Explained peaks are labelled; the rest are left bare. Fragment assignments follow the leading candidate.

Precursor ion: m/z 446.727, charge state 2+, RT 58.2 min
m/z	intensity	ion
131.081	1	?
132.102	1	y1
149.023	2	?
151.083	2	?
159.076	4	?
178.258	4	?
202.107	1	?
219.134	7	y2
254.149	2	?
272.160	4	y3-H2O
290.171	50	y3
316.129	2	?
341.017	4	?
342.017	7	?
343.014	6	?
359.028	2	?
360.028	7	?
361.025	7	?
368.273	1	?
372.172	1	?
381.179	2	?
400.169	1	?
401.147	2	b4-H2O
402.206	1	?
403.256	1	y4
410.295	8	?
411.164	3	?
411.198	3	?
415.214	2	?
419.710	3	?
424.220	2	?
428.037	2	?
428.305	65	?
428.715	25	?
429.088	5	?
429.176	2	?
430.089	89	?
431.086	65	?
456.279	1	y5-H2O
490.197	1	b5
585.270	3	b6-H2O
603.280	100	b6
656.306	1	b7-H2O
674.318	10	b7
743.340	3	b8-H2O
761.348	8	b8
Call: EAAM[Oxidation]AIASL (medium); M[Oxidation]NIDIASI (very low)

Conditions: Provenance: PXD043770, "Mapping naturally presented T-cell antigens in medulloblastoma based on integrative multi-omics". organism=Homo sapiens. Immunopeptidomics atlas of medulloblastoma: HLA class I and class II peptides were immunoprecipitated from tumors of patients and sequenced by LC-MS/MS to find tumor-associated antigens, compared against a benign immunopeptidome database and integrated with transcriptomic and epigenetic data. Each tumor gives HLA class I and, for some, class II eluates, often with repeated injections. The sample: material: brain tumor tissue; clinical group: medulloblastoma; extract: HLA class I immunoprecipitation (W6/32). The peptides under study were measured in the absence of a protease digestion step. Measured on Orbitrap Fusion Lumos (CID).